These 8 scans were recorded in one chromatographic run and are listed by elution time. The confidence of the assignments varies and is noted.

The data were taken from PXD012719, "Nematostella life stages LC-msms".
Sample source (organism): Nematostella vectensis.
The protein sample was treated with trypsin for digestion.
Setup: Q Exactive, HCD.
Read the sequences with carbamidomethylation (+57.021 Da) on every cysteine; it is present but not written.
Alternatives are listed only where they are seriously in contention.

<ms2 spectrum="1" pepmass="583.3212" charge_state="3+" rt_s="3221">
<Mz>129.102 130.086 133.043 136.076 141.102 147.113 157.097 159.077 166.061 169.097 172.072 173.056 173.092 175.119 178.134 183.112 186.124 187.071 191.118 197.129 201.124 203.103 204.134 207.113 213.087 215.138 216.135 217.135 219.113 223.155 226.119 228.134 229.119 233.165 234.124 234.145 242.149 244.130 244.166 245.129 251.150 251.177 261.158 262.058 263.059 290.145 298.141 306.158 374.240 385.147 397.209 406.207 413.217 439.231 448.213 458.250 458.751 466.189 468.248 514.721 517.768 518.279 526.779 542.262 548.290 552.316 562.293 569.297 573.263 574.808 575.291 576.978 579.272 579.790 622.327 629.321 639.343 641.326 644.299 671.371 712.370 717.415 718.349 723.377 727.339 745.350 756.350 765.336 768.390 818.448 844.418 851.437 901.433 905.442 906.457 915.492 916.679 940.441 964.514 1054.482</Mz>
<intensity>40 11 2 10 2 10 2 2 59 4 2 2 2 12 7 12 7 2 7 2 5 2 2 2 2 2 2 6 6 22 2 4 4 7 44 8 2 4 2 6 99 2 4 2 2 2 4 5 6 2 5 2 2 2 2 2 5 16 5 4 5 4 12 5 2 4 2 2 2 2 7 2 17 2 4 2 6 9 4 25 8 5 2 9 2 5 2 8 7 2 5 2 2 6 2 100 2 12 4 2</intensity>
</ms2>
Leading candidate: RATDEATVGKEVAAISK at M+2
Chance of being right: 90%
Alternative assignments: none
Chemical formula: C73H128N22O27
Calculated mass: 1744.9319 Da
Bond coverage: 10 of 16
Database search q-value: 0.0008
Protein match: GTP cyclohydrolase 1 (NEMVEDRAFT_v1g199909, A7RNY6)
Observed mass: 1746.942 Da (M+2 peak)
Order not shown by the fragments: R1-E5, A13-I15
Interpreted peaks:
m/z 147.11: y1
m/z 234.15: y2
m/z 717.42: y7
m/z 573.26: b5
m/z 644.30: b6
m/z 745.35: b7
m/z 844.42: b8
m/z 901.43: b9
m/z 579.79: b11^2+
m/z 629.32: b12^2+
m/z 129.10: y1-H2O
m/z 130.09: y1-NH3
m/z 216.14: y2-H2O
m/z 201.12: y4-NH3^2+
m/z 727.34: b7-H2O
m/z 576.98: p-NH3^3+

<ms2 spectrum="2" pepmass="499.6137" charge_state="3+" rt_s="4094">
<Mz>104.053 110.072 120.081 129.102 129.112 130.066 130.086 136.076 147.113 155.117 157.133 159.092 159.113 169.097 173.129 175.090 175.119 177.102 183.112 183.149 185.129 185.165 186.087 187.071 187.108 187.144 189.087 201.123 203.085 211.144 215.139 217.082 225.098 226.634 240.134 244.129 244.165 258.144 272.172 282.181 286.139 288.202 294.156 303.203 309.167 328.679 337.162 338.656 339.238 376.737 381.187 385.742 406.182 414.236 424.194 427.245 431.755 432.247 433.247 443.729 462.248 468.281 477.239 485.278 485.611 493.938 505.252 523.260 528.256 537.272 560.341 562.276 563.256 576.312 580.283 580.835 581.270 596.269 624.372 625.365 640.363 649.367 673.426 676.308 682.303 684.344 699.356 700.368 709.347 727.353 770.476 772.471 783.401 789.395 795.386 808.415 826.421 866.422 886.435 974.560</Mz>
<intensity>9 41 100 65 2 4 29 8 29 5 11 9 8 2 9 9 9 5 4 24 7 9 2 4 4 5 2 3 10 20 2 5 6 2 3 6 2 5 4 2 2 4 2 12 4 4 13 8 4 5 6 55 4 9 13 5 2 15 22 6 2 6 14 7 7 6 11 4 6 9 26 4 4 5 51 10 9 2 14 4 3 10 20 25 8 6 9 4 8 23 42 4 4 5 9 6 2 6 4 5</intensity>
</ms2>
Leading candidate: (carb)-GVHSVGFPLKEGVK
Chance of being right: 85%
Alternative assignments: none
Chemical formula: C68H109N19O19
Calculated mass: 1495.8147 Da
Bond coverage: 11 of 13
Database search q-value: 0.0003
Protein match: phosphoenolpyruvate carboxykinase (GTP) (NEMVEDRAFT_v1g166166, A7S416)
Observed mass: 1495.819 Da
Order not shown by the fragments: G1-V2, G12-V13
Interpreted peaks:
m/z 147.11: y1
m/z 303.20: y3
m/z 432.25: y4
m/z 560.34: y5
m/z 673.43: y6
m/z 770.48: y7
m/z 385.74: y7^2+
m/z 974.56: y9
m/z 580.84: y11^2+
m/z 649.37: y12^2+
m/z 433.25: y12^3+
m/z 337.16: b3
m/z 424.19: b4
m/z 523.26: b5
m/z 580.28: b6
m/z 727.35: b7
m/z 129.10: y1-H2O
m/z 130.09: y1-NH3
m/z 414.24: y4-H2O
m/z 376.74: y7-H2O^2+
m/z 640.36: y12-H2O^2+
m/z 406.18: b4-H2O
m/z 505.25: b5-H2O
m/z 562.28: b6-H2O
m/z 709.35: b7-H2O
m/z 309.17: a3
m/z 699.36: a7
m/z 493.94: p-NH3^3+
m/z 159.11: SV-CO internal
m/z 169.10: SV-H2O internal
m/z 183.15: PL-CO internal
m/z 187.07: EG internal
m/z 187.11: SV internal
m/z 211.14: PL internal
m/z 225.10: HS internal
m/z 240.13: KE-H2O internal
m/z 244.13: SVG internal
m/z 258.14: KE internal
m/z 286.14: EGV internal
m/z 339.24: PLK internal
m/z 381.19: HSVG internal
m/z 468.28: PLKE internal
m/z 624.37: PLKEGV internal
m/z 110.07: imm(H)
m/z 120.08: imm(F)

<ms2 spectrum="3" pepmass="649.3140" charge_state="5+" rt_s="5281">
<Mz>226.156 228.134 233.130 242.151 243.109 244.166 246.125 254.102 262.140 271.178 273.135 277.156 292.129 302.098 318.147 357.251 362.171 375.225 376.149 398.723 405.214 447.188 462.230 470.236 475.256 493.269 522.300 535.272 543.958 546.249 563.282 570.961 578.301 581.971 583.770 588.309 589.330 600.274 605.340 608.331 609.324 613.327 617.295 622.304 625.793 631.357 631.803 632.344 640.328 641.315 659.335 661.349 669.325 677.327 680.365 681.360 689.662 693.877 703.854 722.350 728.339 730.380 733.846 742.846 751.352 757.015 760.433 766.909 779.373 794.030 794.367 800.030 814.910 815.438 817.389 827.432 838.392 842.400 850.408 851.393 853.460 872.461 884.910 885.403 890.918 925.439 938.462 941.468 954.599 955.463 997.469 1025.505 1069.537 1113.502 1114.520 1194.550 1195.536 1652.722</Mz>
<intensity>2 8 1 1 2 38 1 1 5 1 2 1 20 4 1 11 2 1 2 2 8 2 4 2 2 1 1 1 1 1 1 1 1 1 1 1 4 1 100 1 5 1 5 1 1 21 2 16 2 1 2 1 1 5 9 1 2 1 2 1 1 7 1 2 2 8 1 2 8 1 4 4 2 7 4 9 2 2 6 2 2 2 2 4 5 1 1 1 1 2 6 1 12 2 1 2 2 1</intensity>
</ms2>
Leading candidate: LGIPDYALESDGGAIHFPHHSTTFNTGTER at M+2
Chance of being right: 90%
Alternative assignments: none
Chemical formula: C143H210N40O47
Calculated mass: 3239.5272 Da
Bond coverage: 15 of 29
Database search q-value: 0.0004
Protein match: SUN domain-containing protein (NEMVEDRAFT_v1g108621, A7S8D4)
Observed mass: 3241.534 Da (M+2 peak)
Order not shown by the fragments: L1-Y6, S10-D11, G12-A14, H16-F17, P18-H19, S21-T22, T23-F24, T28-R30
Interpreted peaks:
m/z 405.21: y3
m/z 462.23: y4
m/z 563.28: y5
m/z 677.33: y6
m/z 925.44: y8
m/z 1113.50: y10
m/z 625.79: y11^2+
m/z 742.85: y13^2+
m/z 884.91: y15^2+
m/z 941.47: y16^2+
m/z 689.66: y19^3+
m/z 757.02: y21^3+
m/z 800.03: y22^3+
m/z 659.34: b6
m/z 730.38: b7
m/z 546.25: y5-NH3
m/z 273.14: y5-H2O^2+
m/z 733.85: y13-H2O^2+

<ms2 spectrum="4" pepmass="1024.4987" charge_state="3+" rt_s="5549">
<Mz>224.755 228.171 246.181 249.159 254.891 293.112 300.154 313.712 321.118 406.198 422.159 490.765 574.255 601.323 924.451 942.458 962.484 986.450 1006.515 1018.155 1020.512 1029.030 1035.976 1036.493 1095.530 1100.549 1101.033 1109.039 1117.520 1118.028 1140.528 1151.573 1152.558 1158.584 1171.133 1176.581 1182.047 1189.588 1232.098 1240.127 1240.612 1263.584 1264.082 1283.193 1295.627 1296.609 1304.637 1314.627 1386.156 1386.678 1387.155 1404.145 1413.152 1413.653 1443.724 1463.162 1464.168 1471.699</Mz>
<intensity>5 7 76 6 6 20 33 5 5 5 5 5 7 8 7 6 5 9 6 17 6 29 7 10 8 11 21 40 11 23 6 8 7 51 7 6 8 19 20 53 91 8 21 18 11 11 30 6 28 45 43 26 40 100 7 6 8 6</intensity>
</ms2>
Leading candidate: EGLYEYVCPTWQERPRPQIGSYDVK at M+1
Chance of being right: 90%
Alternative assignments: none
Chemical formula: C138H204N36O42S
Calculated mass: 3069.4655 Da
Bond coverage: 8 of 24
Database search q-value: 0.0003
Protein match: Aldehyde dehydrogenase domain-containing protein (NEMVEDRAFT_v1g235302, A7SDD6)
Observed mass: 3070.474 Da (M+1 peak)
Order not shown by the fragments: E1-L3, P9-R16, P17-D23, V24-K25
Interpreted peaks:
m/z 246.18: y2
m/z 1006.52: y9
m/z 1029.03: y17^2+
m/z 1109.04: y18^2+
m/z 1158.58: y19^2+
m/z 1240.13: y20^2+
m/z 1304.64: y21^2+
m/z 1386.16: y22^2+
m/z 924.45: y22^3+
m/z 300.15: b3
m/z 1413.15: b23^2+
m/z 228.17: y2-H2O
m/z 1020.51: y17-NH3^2+
m/z 1100.55: y18-NH3^2+
m/z 1295.63: y21-H2O^2+
m/z 574.26: b5-H2O
m/z 1404.15: b23-H2O^2+
m/z 1018.16: p-H2O^3+
m/z 293.11: YE internal
m/z 406.20: LYE internal
m/z 1413.65: b23^2+ isotope

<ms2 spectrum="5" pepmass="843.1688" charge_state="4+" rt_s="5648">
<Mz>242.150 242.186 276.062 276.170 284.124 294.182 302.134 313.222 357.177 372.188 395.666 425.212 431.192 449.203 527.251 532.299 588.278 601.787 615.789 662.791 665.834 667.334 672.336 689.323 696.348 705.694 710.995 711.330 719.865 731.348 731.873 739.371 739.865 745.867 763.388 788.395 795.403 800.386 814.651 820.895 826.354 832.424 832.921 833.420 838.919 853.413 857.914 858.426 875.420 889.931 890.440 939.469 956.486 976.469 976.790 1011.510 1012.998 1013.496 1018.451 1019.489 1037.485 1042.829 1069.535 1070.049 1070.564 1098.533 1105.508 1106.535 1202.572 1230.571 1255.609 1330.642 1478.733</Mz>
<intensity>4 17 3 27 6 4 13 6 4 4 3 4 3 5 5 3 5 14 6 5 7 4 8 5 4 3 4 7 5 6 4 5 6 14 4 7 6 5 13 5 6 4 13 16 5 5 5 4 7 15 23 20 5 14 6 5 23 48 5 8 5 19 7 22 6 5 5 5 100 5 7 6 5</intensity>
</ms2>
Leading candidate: LKAECEKNEQLFVDSVFKPETSSLYYSR at M+2
Chance of being right: 99%
Alternative assignments: none
Chemical formula: C150H231N37O49S
Calculated mass: 3366.6442 Da
Bond coverage: 17 of 27
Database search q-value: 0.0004
Protein match: Calpain-6 (NEMVEDRAFT_v1g191580, A7SN59)
Observed mass: 3368.646 Da (M+2 peak)
Order not shown by the fragments: L1-K2, E4-E6, K7-Q10, S15-V16, S23-L24, Y26-R28
Interpreted peaks:
m/z 425.21: y3
m/z 588.28: y4
m/z 788.40: y6
m/z 875.42: y7
m/z 976.47: y8
m/z 1105.51: y9
m/z 1202.57: y10
m/z 601.79: y10^2+
m/z 1330.64: y11
m/z 665.83: y11^2+
m/z 739.37: y12^2+
m/z 832.42: y14^2+
m/z 889.93: y15^2+
m/z 939.47: y16^2+
m/z 1013.00: y17^2+
m/z 1069.54: y18^2+
m/z 1042.83: y26^3+
m/z 242.19: b2
m/z 313.22: b3
m/z 731.35: b6
m/z 1230.57: b10
m/z 615.79: b10^2+
m/z 672.34: b11^2+
m/z 745.87: b12^2+
m/z 795.40: b13^2+
m/z 1019.49: b17^2+
m/z 242.15: QL internal
m/z 276.17: FK internal
m/z 284.12: VDS-H2O internal
m/z 302.13: VDS internal
m/z 372.19: EKN internal
m/z 449.20: FVDS internal
m/z 527.25: SLYY internal
m/z 832.92: y14^2+ isotope
m/z 833.42: y14^2+ 2nd isotope
m/z 890.44: y15^2+ isotope
m/z 1013.50: y17^2+ isotope

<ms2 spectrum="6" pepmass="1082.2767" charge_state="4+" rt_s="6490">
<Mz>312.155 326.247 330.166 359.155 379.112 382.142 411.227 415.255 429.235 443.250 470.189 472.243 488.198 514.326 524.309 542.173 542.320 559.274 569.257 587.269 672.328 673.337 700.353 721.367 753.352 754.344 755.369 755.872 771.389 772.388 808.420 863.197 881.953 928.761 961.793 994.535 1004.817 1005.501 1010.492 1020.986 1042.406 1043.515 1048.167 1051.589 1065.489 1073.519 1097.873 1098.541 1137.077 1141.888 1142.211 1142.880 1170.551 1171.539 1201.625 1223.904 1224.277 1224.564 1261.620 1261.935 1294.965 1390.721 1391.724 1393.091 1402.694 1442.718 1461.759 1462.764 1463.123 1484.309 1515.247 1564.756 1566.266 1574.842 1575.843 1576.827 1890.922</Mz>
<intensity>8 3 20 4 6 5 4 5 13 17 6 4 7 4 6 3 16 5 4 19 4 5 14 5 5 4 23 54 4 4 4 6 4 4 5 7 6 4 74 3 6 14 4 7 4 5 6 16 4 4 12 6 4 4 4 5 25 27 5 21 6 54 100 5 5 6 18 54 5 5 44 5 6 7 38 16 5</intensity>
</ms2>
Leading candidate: LSELVLCSMYVPQCQDEHFPKPVLPCRPVCYQFVK at M+2
Chance of being right: 90%
Alternative assignments: none
Chemical formula: C194H299N49O53S5
Calculated mass: 4323.0811 Da
Bond coverage: 12 of 34
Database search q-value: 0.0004
Protein match: FZ domain-containing protein (NEMVEDRAFT_v1g243916, A7SA89)
Observed mass: 4325.078 Da (M+2 peak)
Order not shown by the fragments: L1-E3, S8-M9, Y10-V11, P12-Q13, C14-F19, P20-K21, P22-C26, R27-P28, V29-K35
Interpreted peaks:
m/z 472.24: y7^2+
m/z 881.95: y14^2+
m/z 994.54: y16^2+
m/z 1402.69: y22^2+
m/z 1515.25: y24^2+
m/z 1010.49: y24^3+
m/z 1097.87: y26^3+
m/z 1170.55: y28^3+
m/z 1223.90: y29^3+
m/z 1261.62: y30^3+
m/z 330.17: b3
m/z 443.25: b4
m/z 542.32: b5
m/z 1564.76: b26^2+
m/z 1043.52: b26^3+
m/z 312.16: b3-H2O
m/z 524.31: b5-H2O
m/z 415.26: a4
m/z 514.33: a5
m/z 326.25: LVL internal
m/z 379.11: CSM internal
m/z 382.14: SMY internal
m/z 429.24: SELV internal
m/z 542.17: CSMY internal

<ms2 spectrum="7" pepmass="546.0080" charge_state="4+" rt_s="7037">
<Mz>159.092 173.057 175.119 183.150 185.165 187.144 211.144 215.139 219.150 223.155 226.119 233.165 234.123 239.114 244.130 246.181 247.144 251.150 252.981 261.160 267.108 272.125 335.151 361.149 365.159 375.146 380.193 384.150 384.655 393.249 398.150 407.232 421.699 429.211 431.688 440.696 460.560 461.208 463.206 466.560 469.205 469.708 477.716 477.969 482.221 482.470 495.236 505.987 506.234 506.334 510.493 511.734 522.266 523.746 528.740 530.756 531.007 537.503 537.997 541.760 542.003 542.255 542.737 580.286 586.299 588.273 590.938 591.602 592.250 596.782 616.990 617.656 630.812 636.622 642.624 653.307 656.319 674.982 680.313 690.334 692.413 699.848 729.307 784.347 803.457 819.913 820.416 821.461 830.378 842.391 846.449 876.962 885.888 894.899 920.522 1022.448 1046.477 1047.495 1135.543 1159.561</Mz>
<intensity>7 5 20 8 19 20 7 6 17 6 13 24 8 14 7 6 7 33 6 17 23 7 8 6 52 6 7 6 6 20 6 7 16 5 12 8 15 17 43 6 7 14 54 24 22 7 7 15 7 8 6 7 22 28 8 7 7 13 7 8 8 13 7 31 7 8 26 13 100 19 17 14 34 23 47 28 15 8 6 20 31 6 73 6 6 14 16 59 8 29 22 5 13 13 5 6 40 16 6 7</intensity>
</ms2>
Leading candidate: (carb)-VLHEMMHTLGFLHEQCR
Chance of being right: 85%
Alternative assignments: none
Chemical formula: C93H145N29O26S3
Calculated mass: 2180.0078 Da
Bond coverage: 16 of 16
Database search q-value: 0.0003
Protein match: Metalloendopeptidase (NEMVEDRAFT_v1g81511, A7RH19)
Observed mass: 2180.003 Da
Order not shown by the fragments: none
Interpreted peaks:
m/z 175.12: y1
m/z 335.15: y2
m/z 463.21: y3
m/z 592.25: y4
m/z 729.31: y5
m/z 365.16: y5^2+
m/z 842.39: y6
m/z 421.70: y6^2+
m/z 495.24: y7^2+
m/z 1046.48: y8
m/z 523.75: y8^2+
m/z 1159.56: y9
m/z 580.29: y9^2+
m/z 630.81: y10^2+
m/z 466.56: y11^3+
m/z 830.38: y13^2+
m/z 894.90: y14^2+
m/z 642.62: y15^3+
m/z 482.22: y15^4+
m/z 680.31: y16^3+
m/z 510.49: y16^4+
m/z 522.27: b4
m/z 653.31: b5
m/z 784.35: b6
m/z 461.21: b7^2+
m/z 1022.45: b8
m/z 511.73: b8^2+
m/z 1135.54: b9
m/z 596.78: b10^2+
m/z 690.33: y11-H2O^2+
m/z 885.89: y14-H2O^2+
m/z 541.76: p-NH3^4+
m/z 187.14: TL-CO internal
m/z 215.14: TL internal
m/z 223.16: LH-CO internal
m/z 233.17: FL-CO internal
m/z 239.11: HT internal
m/z 251.15: LH internal
m/z 261.16: FL internal
m/z 267.11: HE internal
m/z 380.19: LHE internal
m/z 398.15: HEM internal
m/z 482.47: y15^4+ isotope

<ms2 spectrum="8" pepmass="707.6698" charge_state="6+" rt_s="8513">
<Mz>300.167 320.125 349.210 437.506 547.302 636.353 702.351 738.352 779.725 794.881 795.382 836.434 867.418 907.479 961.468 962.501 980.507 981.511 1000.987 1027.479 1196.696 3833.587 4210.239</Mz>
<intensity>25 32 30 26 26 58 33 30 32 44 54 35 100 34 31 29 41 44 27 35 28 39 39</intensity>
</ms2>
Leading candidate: YKGHVTWDTLMAANLGYMVALMYNQNNCAAEASTVTTK at M+3
Chance of being right: 30%
Alternative assignments: YKGHVTWDTLMAANLGYMVALMYN(deam)QNNCAAEASTVTTK at M+2 10%; YKGHVTWDTLMAANLGYMVALMYNQN(deam)NCAAEASTVTTK at M+2 5%; YKGHVTWDTLMAANLGYMVALMYNQNN(deam)CAAEASTVTTK at M+2 5%
Observed mass: 4239.975 Da (M+3 peak)
Interpreted peaks (top candidate):
m/z 349.21: y3
m/z 636.35: y6
m/z 836.43: y8
m/z 907.48: y9
m/z 702.35: b12^2+
m/z 794.88: b14^2+
m/z 961.47: b17^2+
m/z 795.38: b14^2+ isotope